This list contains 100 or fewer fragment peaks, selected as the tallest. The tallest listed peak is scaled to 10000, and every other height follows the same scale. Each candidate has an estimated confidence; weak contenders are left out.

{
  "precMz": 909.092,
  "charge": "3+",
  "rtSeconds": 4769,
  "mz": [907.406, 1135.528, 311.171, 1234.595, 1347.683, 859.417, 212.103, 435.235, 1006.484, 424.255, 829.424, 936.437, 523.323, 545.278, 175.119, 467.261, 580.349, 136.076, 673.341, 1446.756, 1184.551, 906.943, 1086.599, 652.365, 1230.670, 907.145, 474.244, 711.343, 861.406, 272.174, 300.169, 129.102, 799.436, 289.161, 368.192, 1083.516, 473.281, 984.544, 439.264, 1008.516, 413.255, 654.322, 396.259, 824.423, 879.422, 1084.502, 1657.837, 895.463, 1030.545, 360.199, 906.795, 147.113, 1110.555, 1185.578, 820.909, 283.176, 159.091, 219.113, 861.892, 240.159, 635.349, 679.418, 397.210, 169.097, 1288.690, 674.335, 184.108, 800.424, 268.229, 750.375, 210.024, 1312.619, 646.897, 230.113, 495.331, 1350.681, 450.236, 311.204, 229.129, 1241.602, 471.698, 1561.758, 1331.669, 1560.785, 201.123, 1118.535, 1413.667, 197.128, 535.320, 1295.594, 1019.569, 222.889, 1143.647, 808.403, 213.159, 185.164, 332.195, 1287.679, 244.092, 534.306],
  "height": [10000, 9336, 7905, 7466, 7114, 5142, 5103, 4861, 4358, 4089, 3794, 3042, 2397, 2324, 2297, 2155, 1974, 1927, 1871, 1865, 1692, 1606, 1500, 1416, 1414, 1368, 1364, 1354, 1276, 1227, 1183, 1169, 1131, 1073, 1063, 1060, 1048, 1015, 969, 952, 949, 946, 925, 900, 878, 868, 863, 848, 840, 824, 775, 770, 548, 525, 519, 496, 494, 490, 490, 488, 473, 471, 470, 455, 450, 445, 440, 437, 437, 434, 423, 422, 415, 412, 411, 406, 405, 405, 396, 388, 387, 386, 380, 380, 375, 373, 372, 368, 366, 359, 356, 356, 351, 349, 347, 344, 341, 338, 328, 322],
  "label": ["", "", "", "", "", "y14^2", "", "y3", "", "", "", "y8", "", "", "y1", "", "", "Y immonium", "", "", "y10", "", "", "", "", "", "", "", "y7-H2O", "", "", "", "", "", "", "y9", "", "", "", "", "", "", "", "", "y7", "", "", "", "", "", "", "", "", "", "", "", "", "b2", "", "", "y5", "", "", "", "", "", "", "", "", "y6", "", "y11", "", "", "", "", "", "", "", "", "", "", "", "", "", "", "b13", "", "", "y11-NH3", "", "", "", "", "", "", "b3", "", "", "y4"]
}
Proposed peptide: AFIGAMVNGM(ox)EYLQTFGEDTVPYR, probability 0.65; or AFIGAM(ox)VNGMEYLQTFGEDTVPYR, probability 0.30
Protein: Phycobiliprotein ApcE (apcE, Q55544); Protein positions: 833-856; Species: Synechocystis sp.; Neutral mass: 2724.254 Da

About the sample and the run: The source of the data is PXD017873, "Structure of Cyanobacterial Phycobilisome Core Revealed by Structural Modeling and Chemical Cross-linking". The sample comes from Synechocystis sp. PCC 6803 substr. GT-S. The study aims to model the structure of the cyanobacterial phycobilisome core and its coupling to the photosystems. Isolated phycobilisome core preparations were cross-linked with an isotope-coded cross-linker, and the cross-links were identified by mass spectrometry. The cross-link restraints were combined with homology modeling. Sample conditions: treatment: BS3 chemical cross-linking. The digest was prepared with trypsin. Analysis was carried out on Q Exactive HF.